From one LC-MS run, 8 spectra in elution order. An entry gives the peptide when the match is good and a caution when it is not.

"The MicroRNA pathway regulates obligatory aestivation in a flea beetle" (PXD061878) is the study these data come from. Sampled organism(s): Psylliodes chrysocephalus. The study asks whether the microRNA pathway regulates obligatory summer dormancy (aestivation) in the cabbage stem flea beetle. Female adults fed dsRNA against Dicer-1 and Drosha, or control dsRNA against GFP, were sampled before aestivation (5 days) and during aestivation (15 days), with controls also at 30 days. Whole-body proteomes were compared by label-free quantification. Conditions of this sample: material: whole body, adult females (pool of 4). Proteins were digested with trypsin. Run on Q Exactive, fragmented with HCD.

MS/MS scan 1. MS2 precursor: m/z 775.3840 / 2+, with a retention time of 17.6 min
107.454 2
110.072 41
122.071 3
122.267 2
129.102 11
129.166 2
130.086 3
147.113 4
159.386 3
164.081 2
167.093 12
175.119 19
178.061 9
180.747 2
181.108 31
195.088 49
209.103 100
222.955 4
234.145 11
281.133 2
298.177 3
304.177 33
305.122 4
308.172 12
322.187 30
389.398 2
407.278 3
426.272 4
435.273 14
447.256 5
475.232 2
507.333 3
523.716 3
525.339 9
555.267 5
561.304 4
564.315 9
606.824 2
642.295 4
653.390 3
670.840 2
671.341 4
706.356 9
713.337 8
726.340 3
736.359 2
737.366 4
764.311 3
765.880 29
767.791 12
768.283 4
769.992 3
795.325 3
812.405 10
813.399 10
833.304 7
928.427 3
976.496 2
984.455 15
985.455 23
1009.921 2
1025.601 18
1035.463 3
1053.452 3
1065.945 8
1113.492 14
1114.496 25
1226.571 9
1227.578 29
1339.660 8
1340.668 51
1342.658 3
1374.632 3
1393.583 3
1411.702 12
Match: HALLEGDVASHQDR picked at isotope +2 - 0.99
Molecular formula: C64H102N22O23 | Protein match: Spectrin alpha chain (PSYICH_LOCUS6512, A0A9P0G8J2) | Protein's organism: Psylliodes chrysocephalus
Assigned peaks: 209.103 b2, 1340.668 y12 isotope, 110.072 H immonium, 304.177 b3-H2O, 181.108 a2, 322.187 b3, 1227.578 y11 isotope, 1114.496 y10 isotope, 985.455 y9 isotope, 175.119 y1, 984.455 y9, 1113.492 y10, 435.273 b4, 812.405 y7, 1226.571 y11, 564.315 b5, 713.337 y6, 1339.660 y12, 555.267 y4, 642.295 y5, 737.366 b7 isotope, 407.278 a4, 736.359 b7

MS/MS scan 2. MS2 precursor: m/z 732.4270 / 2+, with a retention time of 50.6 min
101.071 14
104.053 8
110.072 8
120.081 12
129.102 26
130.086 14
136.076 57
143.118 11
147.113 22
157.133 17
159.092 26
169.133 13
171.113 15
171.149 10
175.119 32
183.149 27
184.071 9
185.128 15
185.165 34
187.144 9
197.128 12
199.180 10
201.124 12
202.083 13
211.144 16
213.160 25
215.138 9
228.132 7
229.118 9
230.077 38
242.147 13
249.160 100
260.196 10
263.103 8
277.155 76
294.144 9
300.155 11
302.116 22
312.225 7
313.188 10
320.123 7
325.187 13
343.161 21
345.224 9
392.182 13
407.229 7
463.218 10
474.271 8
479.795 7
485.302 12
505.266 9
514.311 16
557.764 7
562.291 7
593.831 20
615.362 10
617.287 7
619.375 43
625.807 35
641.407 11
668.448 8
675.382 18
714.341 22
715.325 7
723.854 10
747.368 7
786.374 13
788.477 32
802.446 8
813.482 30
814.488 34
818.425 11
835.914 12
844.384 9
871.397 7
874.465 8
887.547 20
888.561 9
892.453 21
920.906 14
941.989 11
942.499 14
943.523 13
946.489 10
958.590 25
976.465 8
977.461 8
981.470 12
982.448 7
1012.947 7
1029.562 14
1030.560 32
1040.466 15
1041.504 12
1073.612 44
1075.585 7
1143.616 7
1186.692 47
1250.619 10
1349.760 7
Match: IYLDAVFRPQLK picked at isotope +1 - 0.99
Molecular formula: C70H111N17O17 | Protein match: Presequence protease, mitochondrial (PSYICH_LOCUS6277, A0A9P0CNM9) | Protein's organism: Psylliodes chrysocephalus
Assigned peaks: 249.160 a2, 277.155 b2, 136.076 Y immonium, 1186.692 y10, 1073.612 y9, 788.477 y6, 129.102 y1-H2O, 958.590 y8, 147.113 y1, 887.547 y7, 130.086 y1-NH3, 101.071 Q immonium, 392.182 YLD internal, 120.081 F immonium, 485.302 y4, 300.155 LDA internal, 641.407 y5, 260.196 y2, 463.218 YLDA internal, 505.266 b4, 1349.760 y11, 479.795 y8++, 1075.585 b9

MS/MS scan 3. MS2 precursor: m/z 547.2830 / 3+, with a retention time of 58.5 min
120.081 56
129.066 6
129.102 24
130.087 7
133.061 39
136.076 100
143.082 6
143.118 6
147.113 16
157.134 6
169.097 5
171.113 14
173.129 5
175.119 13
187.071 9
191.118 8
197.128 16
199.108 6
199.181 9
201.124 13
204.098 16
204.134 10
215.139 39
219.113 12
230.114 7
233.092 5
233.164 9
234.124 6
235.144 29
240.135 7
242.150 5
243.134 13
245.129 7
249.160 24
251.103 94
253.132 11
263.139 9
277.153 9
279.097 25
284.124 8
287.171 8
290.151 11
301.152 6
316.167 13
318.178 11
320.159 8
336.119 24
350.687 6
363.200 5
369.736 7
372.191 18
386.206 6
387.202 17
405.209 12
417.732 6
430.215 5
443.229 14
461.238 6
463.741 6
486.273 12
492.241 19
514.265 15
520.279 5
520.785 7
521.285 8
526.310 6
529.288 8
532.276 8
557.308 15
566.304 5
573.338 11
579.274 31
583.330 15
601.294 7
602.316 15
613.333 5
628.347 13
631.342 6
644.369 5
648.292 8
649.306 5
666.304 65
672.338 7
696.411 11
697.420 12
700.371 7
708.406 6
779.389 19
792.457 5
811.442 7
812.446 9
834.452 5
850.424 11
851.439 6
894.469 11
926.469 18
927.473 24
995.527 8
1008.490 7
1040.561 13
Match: EIFAAVSAALSSSSNGK picked at isotope +1 - 0.99
Molecular formula: C70H115N19O26 | Protein match: Uncharacterized protein (PSYICH_LOCUS15704, A0A9P0DBL2) | Protein's organism: Psylliodes chrysocephalus
Assigned peaks: 666.304 y7, 120.081 F immonium, 215.139 a2, 579.274 y6, 129.102 y1-H2O, 492.241 y5, 779.389 y8, 372.191 b3-H2O, 387.202 y4-H2O, 147.113 y1, 514.265 b5-H2O, 443.229 b4-H2O, 243.134 b2, 405.209 y4, 318.178 y3, 850.424 y9, 290.151 FAA internal, 204.134 y2, 532.276 b5, 648.292 y7-H2O, 130.087 y1-NH3, 1008.490 y11, 230.114 SAA internal, 700.371 b7-H2O, 461.238 b4, 301.152 y3-NH3, 631.342 b6, 613.333 b6-H2O, 242.150 AAV internal

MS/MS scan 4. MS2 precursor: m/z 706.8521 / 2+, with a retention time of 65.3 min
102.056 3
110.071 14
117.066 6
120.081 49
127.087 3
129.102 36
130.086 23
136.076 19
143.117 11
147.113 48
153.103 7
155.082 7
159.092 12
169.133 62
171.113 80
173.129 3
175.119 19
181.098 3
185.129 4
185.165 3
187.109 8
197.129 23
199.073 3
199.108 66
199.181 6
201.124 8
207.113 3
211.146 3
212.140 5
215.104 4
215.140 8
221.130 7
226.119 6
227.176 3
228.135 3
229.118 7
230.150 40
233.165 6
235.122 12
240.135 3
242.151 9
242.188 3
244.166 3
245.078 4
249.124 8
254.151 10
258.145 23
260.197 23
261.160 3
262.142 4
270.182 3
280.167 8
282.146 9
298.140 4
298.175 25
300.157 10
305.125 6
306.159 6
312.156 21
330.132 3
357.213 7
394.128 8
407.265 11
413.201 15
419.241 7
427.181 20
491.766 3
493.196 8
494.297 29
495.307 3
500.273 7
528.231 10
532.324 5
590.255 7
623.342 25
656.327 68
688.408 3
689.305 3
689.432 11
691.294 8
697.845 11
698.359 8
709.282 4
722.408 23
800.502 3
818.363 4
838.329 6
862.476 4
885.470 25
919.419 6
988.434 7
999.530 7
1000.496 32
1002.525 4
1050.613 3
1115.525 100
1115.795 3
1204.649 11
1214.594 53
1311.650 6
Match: TPVDDYVESFIK - 0.99
Molecular formula: C65H97N13O22 | Protein match: Glucose-methanol-choline oxidoreductase N-terminal domain-containing protein (PSYICH_LOCUS8790, A0A9P0GFY0) | Protein's organism: Psylliodes chrysocephalus | Peptide ends: one end was not made by the enzyme
Assigned peaks: 1115.525 y9, 171.113 a2, 656.327 y11++, 199.108 b2, 169.133 PV-CO internal, 1214.594 y10, 120.081 F immonium, 147.113 y1, 129.102 y1-H2O, 1000.496 y8, 494.297 y4, 623.342 y5, 885.470 y7, 298.175 b3, 722.408 y6, 197.129 PV internal, 130.086 y1-NH3, 260.197 y2, 312.156 PVD internal, 427.181 PVDD internal, 136.076 Y immonium, 413.201 b4, 697.845 prec-H2O++, 407.265 y3, 528.231 b5, 691.294 b6, 493.196 VDDY internal, 280.167 b3-H2O, 187.109 VD-CO internal, 201.124 VE-CO internal, 988.434 b9-H2O, 229.118 VE internal, 233.165 FI-CO internal, 1311.650 y11, 215.104 VD internal, 261.160 FI internal, 242.188 y2-H2O, 102.056 E immonium, 270.182 a3, 330.132 VDD internal, 181.098 b2-H2O

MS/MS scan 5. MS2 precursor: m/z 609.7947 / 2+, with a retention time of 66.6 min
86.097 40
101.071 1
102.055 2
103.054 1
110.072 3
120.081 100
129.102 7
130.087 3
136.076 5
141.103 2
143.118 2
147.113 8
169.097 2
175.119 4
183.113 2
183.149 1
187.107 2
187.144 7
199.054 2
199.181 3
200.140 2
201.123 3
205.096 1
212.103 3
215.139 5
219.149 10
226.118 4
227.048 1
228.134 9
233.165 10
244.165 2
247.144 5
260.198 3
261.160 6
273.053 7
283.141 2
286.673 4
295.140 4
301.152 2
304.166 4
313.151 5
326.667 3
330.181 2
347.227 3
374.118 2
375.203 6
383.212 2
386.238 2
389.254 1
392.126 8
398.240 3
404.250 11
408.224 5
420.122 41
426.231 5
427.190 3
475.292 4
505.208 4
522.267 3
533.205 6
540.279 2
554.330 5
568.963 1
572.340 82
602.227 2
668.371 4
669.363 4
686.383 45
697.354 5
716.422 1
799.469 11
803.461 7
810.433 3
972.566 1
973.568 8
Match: C(+39.99)EFLNPAGSIK - 0.75 or something unlisted - 0.25
Assigned peaks: 120.081 F immonium, 572.340 y6, 686.383 y7, 420.122 b3, 86.097 L/I immonium, 404.250 y4, 799.469 y8, 233.165 FL-CO internal, 228.134 LN internal, 392.126 a3, 147.113 y1, 273.053 b2, 129.102 y1-H2O, 261.160 FL internal, 533.205 b4, 375.203 FLN internal, 313.151 PAGS internal, 554.330 y6-H2O, 668.371 y7-H2O, 475.292 y5, 669.363 y7-NH3, 226.118 PAG internal, 505.208 a4, 286.673 y6++, 347.227 y3, 130.087 y1-NH3, 260.198 y2, 201.123 SI internal, 212.103 NP internal, 183.113 SI-H2O internal, 200.140 LN-CO internal, 169.097 PA internal, 283.141 NPA internal, 386.238 y4-H2O, 141.103 PA-CO internal, 102.055 E immonium

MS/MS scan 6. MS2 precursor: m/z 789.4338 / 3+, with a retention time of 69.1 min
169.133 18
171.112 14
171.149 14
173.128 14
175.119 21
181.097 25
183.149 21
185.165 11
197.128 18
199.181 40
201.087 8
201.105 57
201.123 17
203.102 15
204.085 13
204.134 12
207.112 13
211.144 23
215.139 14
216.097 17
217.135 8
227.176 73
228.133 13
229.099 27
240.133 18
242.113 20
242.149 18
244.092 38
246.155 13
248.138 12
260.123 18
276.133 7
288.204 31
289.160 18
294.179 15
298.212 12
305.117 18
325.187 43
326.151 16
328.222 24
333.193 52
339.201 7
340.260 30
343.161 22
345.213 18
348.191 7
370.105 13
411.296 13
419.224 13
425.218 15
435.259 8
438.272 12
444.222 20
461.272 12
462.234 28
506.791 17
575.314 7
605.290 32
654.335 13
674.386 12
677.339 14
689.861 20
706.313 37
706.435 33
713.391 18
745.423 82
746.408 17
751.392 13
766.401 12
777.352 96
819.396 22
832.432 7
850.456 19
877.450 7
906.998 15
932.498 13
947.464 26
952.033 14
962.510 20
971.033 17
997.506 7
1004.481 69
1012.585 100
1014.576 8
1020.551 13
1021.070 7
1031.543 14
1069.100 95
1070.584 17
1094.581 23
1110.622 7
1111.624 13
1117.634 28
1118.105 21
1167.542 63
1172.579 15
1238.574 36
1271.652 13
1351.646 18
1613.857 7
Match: MPPVQISELTEKPGAILVEWK picked at isotope +1 - 0.95
Molecular formula: C109H177N25O31S | Protein match: Fibronectin type-III domain-containing protein (PSYICH_LOCUS13372, A0A9P0DAL4) | Protein's organism: Psylliodes chrysocephalus
Assigned peaks: 1012.585 y9, 1069.100 y19++, 201.105 a2, 333.193 y2, 325.187 PVQ internal, 462.234 y3, 1117.634 y20++, 229.099 b2, 962.510 y17-NH3++, 444.222 y3-H2O, 850.456 y15++, 242.149 GAI internal, 506.791 y9++, 971.033 y17++, 326.151 b3, 906.998 y16++, 294.179 PPV internal, 425.218 b4, 1020.551 y18++, 298.212 AIL internal, 674.386 y5, 438.272 PVQI internal, 339.201 PGAI internal

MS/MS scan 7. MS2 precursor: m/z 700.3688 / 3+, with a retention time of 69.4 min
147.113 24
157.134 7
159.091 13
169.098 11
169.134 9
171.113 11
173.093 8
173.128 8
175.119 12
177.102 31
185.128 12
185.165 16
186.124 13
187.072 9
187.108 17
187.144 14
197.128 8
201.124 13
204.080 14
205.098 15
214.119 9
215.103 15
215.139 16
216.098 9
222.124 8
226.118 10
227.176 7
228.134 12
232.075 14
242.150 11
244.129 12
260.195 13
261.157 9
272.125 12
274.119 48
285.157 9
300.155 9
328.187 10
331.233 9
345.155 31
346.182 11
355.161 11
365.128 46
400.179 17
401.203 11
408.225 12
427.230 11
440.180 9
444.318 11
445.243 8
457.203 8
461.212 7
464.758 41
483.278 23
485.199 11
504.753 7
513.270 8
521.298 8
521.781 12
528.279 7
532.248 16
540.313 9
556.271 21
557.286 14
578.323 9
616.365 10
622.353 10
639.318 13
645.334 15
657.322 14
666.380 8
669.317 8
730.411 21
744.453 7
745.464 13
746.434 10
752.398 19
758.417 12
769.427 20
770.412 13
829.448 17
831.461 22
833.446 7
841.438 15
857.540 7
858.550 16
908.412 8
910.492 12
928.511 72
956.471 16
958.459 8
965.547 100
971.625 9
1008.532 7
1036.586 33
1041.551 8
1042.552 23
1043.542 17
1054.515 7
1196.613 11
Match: N(+0.98)GVQGVTLADVNPTNGDIAIK picked at isotope +2 - 0.90
Molecular formula: C89H149N25O33 | Protein match: Alcohol dehydrogenase (PSYICH_LOCUS8576, A0A9P0CYU8) | Protein's organism: Psylliodes chrysocephalus
Assigned peaks: 928.511 y9, 464.758 y9++, 147.113 y1, 1042.552 y10, 831.461 y8, 556.271 b6, 730.411 y7, 752.398 b8-H2O, 400.179 b4, 956.471 b10, 841.438 b9, 657.322 b7, 770.412 b8, 260.195 y2, 639.318 b7-H2O, 244.129 a3, 910.492 y9-H2O, 521.781 y10++, 272.125 b3, 401.203 TLAD internal, 485.199 PTNGD internal, 444.318 y4, 616.365 y6, 300.155 LAD internal, 285.157 GVQ internal, 331.233 y3, 440.180 b5-NH3, 513.270 y10-NH3++, 457.203 b5, 528.279 a6

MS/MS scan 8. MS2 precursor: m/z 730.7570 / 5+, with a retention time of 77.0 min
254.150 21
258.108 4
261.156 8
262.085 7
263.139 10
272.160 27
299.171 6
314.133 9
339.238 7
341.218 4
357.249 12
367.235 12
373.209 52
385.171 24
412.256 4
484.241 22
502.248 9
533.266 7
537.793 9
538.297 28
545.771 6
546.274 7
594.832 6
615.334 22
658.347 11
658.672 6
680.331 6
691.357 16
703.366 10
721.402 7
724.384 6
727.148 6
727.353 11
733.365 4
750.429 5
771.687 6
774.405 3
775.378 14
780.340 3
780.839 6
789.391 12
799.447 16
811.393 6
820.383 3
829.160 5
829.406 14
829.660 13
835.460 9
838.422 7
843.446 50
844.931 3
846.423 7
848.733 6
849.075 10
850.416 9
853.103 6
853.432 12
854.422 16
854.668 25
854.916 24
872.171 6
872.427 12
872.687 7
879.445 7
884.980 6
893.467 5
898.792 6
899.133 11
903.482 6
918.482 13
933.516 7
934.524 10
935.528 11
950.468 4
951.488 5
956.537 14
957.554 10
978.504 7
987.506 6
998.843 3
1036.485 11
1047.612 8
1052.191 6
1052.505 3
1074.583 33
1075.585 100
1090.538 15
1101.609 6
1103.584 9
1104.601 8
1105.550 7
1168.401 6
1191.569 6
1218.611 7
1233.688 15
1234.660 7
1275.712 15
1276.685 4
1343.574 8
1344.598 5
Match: YATC(+57.02)C(+57.02)WLHSGLLDVHFNIDKDFLLDIEPEK picked at isotope +1 - 0.90
Molecular formula: C166H246N40O49S2 | Protein match: Uncharacterized protein (PSYICH_LOCUS7881, A0A9P0G9J8) | Protein's organism: Psylliodes chrysocephalus
Assigned peaks: 373.209 y3, 843.446 y7, 484.241 y4-H2O, 615.334 y5, 691.357 y17+++, 956.537 y8, 918.482 y15++, 853.432 y22+++ isotope, 899.133 y23+++ isotope, 727.353 prec-NH3^5 isotope, 658.347 y16+++, 502.248 y4, 1103.584 y9, 978.504 y16-NH3++, 1218.611 y10, 727.148 prec-NH3^5, 898.792 y23+++, 780.839 b13-H2O++ isotope, 299.171 y5-H2O++, 853.103 y22+++, 780.340 b13-H2O++, 844.931 y14++